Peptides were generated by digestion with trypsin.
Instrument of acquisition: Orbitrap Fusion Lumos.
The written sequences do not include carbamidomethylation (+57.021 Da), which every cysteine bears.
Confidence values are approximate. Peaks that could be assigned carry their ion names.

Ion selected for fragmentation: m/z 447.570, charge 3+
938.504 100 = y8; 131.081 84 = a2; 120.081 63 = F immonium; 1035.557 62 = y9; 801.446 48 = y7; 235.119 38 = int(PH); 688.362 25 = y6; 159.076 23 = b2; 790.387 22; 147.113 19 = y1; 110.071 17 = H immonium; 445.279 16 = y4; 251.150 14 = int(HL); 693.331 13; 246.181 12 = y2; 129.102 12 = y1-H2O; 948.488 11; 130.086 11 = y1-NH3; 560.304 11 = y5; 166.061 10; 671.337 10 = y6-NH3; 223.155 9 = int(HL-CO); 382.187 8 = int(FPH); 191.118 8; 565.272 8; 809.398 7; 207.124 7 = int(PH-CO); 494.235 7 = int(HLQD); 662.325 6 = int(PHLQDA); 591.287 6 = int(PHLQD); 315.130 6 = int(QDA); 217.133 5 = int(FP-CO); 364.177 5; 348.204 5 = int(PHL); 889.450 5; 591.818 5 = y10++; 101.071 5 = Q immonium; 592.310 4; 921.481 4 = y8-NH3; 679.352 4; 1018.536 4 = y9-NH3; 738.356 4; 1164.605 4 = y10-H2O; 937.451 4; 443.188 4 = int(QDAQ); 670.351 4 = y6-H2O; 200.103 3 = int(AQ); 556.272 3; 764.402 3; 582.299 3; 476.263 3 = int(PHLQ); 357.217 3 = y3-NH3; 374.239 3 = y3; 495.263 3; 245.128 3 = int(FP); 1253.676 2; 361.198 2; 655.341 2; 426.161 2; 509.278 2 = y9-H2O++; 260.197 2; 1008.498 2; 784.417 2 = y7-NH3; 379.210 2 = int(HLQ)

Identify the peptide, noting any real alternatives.
SAFPHLQDAQVK
Est. probability: 99%